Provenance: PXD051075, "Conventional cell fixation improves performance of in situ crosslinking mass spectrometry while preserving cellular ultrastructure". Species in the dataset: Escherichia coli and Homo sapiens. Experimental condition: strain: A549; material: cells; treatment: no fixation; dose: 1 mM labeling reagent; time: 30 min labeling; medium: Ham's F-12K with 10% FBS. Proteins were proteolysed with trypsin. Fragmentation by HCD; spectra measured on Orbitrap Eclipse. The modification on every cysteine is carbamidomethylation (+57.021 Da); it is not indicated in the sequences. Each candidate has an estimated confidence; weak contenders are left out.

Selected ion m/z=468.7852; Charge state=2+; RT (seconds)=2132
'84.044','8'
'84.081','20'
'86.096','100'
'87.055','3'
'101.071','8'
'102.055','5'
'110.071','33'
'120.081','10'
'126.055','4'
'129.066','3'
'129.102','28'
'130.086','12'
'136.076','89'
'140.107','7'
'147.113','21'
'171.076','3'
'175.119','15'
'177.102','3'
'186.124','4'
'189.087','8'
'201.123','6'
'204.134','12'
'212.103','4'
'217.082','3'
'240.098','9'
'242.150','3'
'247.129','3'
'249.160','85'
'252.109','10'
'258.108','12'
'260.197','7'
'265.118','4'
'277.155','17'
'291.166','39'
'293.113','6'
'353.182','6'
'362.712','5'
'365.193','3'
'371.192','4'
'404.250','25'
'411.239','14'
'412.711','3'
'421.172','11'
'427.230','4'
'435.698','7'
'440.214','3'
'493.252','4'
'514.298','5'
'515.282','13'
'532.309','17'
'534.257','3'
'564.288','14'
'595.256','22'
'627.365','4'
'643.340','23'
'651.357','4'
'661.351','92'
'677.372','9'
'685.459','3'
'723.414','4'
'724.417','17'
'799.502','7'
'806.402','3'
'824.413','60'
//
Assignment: HNIQALLK (0.99)
Calculated monoisotopic mass: 935.5553 Da
Precursor mass error: +0.6 ppm
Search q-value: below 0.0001
Organism: Homo sapiens
Neutral mass: 935.556 Da
Order not fixed by the main ion series: none
Interpreted peaks: 84.044 is imm(Q-NH3); 84.081 is imm(K-NH3); 86.096 is imm(L/I); 87.055 is imm(N); 101.071 is imm(Q); 110.071 is imm(H); 129.102 is y1-H2O; 130.086 is y1-NH3; 147.113 is y1; 247.129 is b4²⁺; 252.109 is b2; 260.197 is y2; 365.193 is b3; 427.230 is int(NIQA); 493.252 is b4; 564.288 is b5; 677.372 is b6; 685.459 is y6; 799.502 is y7
Probable co-eluting peptide: LYEQLSGK (2+), giving 204.134 is y2; 277.155 is b2; 291.166 is y3; 404.250 is y4; 532.309 is y5; 534.257 is b4; 661.351 is y6; 824.413 is y7